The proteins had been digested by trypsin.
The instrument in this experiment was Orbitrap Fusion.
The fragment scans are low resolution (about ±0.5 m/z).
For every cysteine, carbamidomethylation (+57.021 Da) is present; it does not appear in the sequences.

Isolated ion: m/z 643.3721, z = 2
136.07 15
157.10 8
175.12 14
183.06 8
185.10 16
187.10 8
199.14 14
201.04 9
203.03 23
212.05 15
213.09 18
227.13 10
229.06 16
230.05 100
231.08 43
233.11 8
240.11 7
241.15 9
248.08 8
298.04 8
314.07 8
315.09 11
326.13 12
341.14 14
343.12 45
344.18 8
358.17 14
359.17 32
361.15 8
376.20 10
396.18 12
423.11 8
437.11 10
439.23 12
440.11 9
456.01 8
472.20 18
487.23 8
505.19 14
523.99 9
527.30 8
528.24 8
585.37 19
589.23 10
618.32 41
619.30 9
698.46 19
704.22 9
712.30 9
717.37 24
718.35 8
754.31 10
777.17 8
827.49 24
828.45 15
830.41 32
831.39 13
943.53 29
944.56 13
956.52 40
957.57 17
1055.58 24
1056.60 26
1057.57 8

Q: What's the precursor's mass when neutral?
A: The neutral mass is 1284.730 Da, from (m/z − 1.00728) × 2.

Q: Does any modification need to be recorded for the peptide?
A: No, nothing to report.

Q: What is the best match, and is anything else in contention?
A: DNILLVLEQTK
Match probability: 99%
Lower-ranked matches: -

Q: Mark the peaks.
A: 212.05 b2-H2O | 213.09 b2-NH3 | 230.05 b2 | 248.08 y2 | 315.09 a3 | 326.13 b3-NH3 | 343.12 b3 | 358.17 y3-H2O | 359.17 y6++ or y3-NH3 | 376.20 y3 | 439.23 b4-NH3 | 487.23 y4-H2O | 505.19 y4 | 618.32 y5 | 619.30 y5 13C | 717.37 y6 | 718.35 y6 13C | 830.41 y7 | 831.39 y7 13C | 943.53 y8 | 944.56 y8 13C | 1056.60 y9 | 1057.57 y9 13C

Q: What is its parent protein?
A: ABC transporter related (Tery_2272, Q112S4), residues 96 to 106.

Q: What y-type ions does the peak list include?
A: y2, y3, y4, y5, y6, y7, y8 and y9.